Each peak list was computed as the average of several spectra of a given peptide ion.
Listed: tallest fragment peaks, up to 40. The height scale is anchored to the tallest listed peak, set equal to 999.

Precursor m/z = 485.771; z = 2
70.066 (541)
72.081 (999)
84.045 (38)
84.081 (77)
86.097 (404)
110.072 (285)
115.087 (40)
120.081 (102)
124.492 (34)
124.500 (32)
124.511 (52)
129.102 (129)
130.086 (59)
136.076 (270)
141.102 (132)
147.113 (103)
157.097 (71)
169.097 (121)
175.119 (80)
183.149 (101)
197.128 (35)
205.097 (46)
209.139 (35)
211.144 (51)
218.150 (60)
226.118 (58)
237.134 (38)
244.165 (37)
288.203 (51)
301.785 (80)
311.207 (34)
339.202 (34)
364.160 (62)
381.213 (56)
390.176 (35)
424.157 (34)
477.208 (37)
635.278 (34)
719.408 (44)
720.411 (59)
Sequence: APLLVSHAY
Reliability: 0.90
Modified residues: none
Calculated mass: 969.5284 Da
Share of listed intensity explained: 65%
Bonds covered: 3 of 8
Residues the ladder does not order: A1-P2, L3-V5, H7-Y9
Fragment ions:
70.066 (541) (imm P)
72.081 (999) (imm V)
84.045 (38) (unassigned)
84.081 (77) (unassigned)
86.097 (404) (imm L/I)
110.072 (285) (imm H)
115.087 (40) (unassigned)
120.081 (102) (unassigned)
124.492 (34) (unassigned)
124.500 (32) (unassigned)
124.511 (52) (unassigned)
129.102 (129) (unassigned)
130.086 (59) (unassigned)
136.076 (270) (imm Y)
141.102 (132) (a2)
147.113 (103) (unassigned)
157.097 (71) (unassigned)
169.097 (121) (b2)
175.119 (80) (unassigned)
183.149 (101) (internal-PL-CO)
197.128 (35) (unassigned)
205.097 (46) (unassigned)
209.139 (35) (unassigned)
211.144 (51) (internal-PL)
218.150 (60) (unassigned)
226.118 (58) (unassigned)
237.134 (38) (unassigned)
244.165 (37) (unassigned)
288.203 (51) (unassigned)
301.785 (80) (unassigned)
311.207 (34) (unassigned)
339.202 (34) (unassigned)
364.160 (62) (unassigned)
381.213 (56) (unassigned)
390.176 (35) (y3)
424.157 (34) (unassigned)
477.208 (37) (y4)
635.278 (34) (unassigned)
719.408 (44) (unassigned)
720.411 (59) (unassigned)

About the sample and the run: The sample material stems from Escherichia coli. Precursors were fragmented using HCD.